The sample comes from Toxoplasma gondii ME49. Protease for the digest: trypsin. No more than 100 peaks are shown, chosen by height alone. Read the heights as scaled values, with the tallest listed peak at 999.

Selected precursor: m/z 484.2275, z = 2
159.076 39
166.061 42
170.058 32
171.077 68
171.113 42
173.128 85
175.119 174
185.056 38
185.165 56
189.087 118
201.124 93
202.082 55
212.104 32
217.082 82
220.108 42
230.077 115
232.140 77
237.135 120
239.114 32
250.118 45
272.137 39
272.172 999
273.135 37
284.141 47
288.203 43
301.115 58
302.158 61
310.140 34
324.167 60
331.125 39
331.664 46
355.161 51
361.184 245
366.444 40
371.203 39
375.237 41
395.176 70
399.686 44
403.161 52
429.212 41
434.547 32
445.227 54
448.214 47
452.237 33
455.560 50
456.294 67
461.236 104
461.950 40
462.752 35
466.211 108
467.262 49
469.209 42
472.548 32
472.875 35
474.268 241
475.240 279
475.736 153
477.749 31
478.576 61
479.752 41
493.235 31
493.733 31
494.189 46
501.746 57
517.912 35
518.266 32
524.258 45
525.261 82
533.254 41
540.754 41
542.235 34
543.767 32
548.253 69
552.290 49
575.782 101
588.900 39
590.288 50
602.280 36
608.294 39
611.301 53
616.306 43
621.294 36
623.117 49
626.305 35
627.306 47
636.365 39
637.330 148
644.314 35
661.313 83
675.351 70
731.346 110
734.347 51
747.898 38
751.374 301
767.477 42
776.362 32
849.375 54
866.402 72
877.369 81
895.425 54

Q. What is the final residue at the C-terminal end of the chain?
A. The residue is arginine (R).

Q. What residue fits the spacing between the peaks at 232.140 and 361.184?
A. They sit 129.044 apart, and that matches glutamate (E) (residue mass 129.043).

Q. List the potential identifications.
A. TDNYIEGR (confident)

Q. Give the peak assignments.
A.
* 175.119 = y1
* 189.087 = a2
* 217.082 = b2
* 232.140 = y2
* 331.125 = b3
* 361.184 = y3
* 474.268 = y4
* 494.189 = b4
* 637.330 = y5
* 734.347 = y6-NH3
* 751.374 = y6
* 849.375 = y7-NH3
* 866.402 = y7

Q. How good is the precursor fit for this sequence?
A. We calculate m/z 484.2276, so the error is -0.2 ppm.

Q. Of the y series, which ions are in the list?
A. y1, y2, y3, y4, y5, y6 and y7.

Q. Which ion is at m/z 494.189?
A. The ion at m/z 494.189 is b4, corresponding to the first 4 residues (TDNY), charge 1+.

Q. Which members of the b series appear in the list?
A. b2, b3 and b4.